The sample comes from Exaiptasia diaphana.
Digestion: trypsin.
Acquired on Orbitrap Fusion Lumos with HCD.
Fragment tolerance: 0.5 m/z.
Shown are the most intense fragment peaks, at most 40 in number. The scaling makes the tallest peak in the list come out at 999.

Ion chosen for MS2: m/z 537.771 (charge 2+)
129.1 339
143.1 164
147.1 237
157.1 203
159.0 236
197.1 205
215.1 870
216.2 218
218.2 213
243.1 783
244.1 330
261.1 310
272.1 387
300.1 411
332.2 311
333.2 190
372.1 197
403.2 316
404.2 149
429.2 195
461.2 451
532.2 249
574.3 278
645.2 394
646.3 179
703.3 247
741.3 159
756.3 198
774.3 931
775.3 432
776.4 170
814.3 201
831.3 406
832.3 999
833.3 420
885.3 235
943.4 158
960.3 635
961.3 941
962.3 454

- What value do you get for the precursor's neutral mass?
  Multiplying (m/z − 1.00728) by 2 gives a neutral mass of 1073.527 Da.

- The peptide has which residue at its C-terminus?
  The residue is lysine (K).

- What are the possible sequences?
  1. IEEELGADAK (99%)

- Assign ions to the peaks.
  y1-H2O 129.1
y1 147.1
a2 215.1
y2 218.2
b2 243.1
b3 372.1
y4 404.2
y5 461.2
y6 574.3
y7 703.3
y8-H2O 814.3
y8 832.3
y8 iso1 833.3
y9-H2O 943.4
y9 961.3
y9 iso1 962.3

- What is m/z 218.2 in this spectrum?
  The identity of the m/z 218.2 peak is y2: the last 2 residues (AK), charge 1+.

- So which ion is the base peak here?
  m/z: 832.3 | Ion: y8 | Description: the last 8 residues (EELGADAK), charge 1+